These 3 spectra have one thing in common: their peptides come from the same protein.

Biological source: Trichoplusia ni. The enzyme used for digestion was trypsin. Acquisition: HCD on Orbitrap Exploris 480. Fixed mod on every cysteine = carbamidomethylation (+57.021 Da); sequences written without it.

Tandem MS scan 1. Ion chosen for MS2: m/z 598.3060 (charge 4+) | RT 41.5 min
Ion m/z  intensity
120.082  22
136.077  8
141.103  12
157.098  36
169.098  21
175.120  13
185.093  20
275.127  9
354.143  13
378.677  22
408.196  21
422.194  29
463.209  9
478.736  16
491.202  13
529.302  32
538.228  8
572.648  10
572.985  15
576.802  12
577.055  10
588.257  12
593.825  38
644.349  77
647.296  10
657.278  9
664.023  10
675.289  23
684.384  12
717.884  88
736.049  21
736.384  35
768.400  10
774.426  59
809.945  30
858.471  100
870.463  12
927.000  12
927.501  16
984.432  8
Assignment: SPSEHHPALFTEAVWTTRPAR
Estimated confidence: 99%
Fragment assignments:
- 120.08: imm F
- 141.10: int. PA-CO
- 157.10: a2+
- 169.10: int. PA
- 175.12: y1+
- 185.09: b2+
- 275.13: int. HH
- 354.14: int. SEH
- 422.19: b8++
- 478.74: b9++
- 491.20: int. SEHH
- 529.30: y9++
- 538.23: b5+
- 572.65: y15+++
- 572.99: y15+++ isotope
- 588.26: int. PSEHH
- 593.83: y10++
- 644.35: y11++
- 647.30: a6+
- 657.28: b6-H2O+
- 664.02: y17+++
- 675.29: b6+
- 684.38: y6-NH3+
- 717.88: y12++
- 736.05: y19+++
- 736.38: y19+++ isotope
- 768.40: y20+++
- 774.43: y13++
- 809.95: y14++
- 858.47: y15++
- 870.46: y7-NH3+
- 927.00: y16++
- 927.50: y16++ isotope

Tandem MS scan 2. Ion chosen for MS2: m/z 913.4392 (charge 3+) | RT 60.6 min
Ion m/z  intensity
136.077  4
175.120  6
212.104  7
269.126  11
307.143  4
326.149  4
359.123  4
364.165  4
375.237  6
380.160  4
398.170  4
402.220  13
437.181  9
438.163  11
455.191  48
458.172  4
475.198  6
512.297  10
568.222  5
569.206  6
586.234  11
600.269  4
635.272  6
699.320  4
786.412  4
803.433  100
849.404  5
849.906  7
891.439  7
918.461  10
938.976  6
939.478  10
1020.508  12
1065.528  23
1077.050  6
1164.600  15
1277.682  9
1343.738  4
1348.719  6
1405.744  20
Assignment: [+42.0106]-SGPNGMLYGGDEIGALVFDPGHHSLR
Estimated confidence: 99%
Fragment assignments:
- 136.08: imm Y
- 175.12: y1+
- 212.10: int. PN
- 269.13: int. GPN
- 326.15: int. GPNG
- 359.12: int. GGDE
- 375.24: y3+
- 380.16: b4-H2O+
- 398.17: b4+
- 402.22: y7++
- 437.18: b5-H2O+
- 438.16: b5-NH3+
- 455.19: b5+
- 512.30: y4+
- 568.22: b6-H2O+
- 569.21: b6-NH3+
- 586.23: b6+
- 699.32: b7+
- 786.41: y7-NH3+
- 803.43: y7+
- 918.46: y8+
- 938.98: y18++
- 939.48: y18++ isotope
- 1020.51: y19++
- 1065.53: y9+
- 1077.05: y20++
- 1164.60: y10+
- 1277.68: y11+
- 1348.72: y12+
- 1405.74: y13+

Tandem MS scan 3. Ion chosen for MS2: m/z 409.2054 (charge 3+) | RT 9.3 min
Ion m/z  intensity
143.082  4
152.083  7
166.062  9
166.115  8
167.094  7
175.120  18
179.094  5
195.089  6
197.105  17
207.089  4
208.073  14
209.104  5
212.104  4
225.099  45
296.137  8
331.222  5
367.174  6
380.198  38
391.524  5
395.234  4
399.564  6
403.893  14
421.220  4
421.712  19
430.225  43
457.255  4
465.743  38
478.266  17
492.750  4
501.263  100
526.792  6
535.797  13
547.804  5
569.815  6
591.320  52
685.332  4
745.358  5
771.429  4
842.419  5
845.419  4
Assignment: SHAAPNSTERR
Estimated confidence: 99%
Fragment assignments:
- 143.08: int. AA
- 166.12: y2++
- 175.12: y1+
- 197.11: a2+
- 207.09: b2-H2O+
- 209.10: int. HA
- 212.10: int. PN
- 225.10: b2+
- 296.14: b3+
- 331.22: y2+
- 367.17: b4+
- 380.20: y10+++
- 421.22: y7-H2O++
- 421.71: y7-NH3++
- 430.23: y7++
- 465.74: y8++
- 492.75: y9-NH3++
- 501.26: y9++
- 685.33: int. PNSTER
- 745.36: y6-NH3+
- 842.42: y7-NH3+

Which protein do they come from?
Actin-like protein 6A isoform X1 (LOC113499955, A0A7E5W841).

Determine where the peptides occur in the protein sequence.
SGPNGMLYGGDEIGALVFDPGHHSLR (2-27), SPSEHHPALFTEAVWTTRPAR (122-142), SHAAPNSTERR (395-405).

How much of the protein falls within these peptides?
Residues covered: 58; residues in the protein: 444; coverage: 13%.